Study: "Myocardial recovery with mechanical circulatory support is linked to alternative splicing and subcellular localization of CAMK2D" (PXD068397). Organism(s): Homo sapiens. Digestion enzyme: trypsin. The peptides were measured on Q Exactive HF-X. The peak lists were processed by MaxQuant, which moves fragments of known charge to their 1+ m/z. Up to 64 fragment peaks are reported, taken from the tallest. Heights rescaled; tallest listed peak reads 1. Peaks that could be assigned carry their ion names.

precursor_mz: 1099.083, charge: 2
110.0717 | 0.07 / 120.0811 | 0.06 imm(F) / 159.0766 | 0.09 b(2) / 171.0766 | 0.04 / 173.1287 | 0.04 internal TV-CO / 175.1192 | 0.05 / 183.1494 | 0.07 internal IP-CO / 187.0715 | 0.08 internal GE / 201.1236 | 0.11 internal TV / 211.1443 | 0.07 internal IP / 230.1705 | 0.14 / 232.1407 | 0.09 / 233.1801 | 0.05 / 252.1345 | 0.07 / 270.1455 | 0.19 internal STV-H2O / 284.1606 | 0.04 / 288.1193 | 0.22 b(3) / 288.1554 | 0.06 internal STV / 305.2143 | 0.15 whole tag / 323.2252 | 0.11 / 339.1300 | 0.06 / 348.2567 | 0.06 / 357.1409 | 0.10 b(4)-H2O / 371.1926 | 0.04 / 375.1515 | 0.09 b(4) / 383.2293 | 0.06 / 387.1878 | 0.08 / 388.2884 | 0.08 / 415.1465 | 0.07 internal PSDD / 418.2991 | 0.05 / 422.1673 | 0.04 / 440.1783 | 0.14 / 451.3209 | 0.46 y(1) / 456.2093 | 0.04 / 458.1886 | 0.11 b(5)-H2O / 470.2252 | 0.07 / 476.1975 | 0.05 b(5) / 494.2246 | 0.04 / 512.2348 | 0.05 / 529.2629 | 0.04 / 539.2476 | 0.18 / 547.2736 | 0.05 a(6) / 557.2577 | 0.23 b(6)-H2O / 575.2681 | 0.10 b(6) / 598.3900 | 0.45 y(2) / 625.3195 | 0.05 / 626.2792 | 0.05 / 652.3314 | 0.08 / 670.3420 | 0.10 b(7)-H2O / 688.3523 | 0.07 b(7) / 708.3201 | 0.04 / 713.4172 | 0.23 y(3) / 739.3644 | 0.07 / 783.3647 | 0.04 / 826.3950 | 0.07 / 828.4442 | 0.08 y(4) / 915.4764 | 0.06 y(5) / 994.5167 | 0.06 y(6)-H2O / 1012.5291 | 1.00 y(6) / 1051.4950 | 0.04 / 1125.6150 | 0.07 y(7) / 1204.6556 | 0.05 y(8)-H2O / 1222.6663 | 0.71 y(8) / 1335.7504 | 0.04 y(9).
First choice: TGESTVLSSIPLPSDDFK[+304.2071]
Confidence in the match: very high, 99%
Elemental formula: C91[13C]7H158N20[15N]2O34
Theoretical neutral mass: 2196.1486 Da
Intensity explained: 71%
Taxon: Homo sapiens
Measured neutral mass: 2196.151 Da
Residues the ladder does not order: T1-G2